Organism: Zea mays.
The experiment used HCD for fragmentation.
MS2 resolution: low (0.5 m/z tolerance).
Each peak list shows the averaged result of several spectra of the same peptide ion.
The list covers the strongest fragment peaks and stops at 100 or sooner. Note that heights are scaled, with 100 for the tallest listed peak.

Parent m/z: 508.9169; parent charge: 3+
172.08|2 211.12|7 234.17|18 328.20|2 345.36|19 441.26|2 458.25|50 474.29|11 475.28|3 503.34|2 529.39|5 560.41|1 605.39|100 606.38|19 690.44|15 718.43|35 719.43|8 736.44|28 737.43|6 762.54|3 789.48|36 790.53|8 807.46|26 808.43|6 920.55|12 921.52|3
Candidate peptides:
1. ARDDFLAMLEESK - secure, 99%
Molecular formula: C65H105N17O23S
Calculated monoisotopic mass: 1523.7290 Da
Backbone bonds with an ion: 5 of 12
Order not shown by the fragments: A1-D3, F5-L6, M8-E11, S12-K13
Peak labels: 234.17 y(2), 736.44 y(6), 807.46 y(7), 172.08 b(3)^2, 458.25 b(4), 718.43 b(6), 789.48 b(7), 474.29 y(4)-H2O, 211.12 b(2)-NH3, 441.26 b(4)-NH3, 605.39 y(5) or b(5), 920.55 y(8) or b(8), 737.43 y(6) iso1, 790.53 b(7) iso1, 808.43 y(7) iso1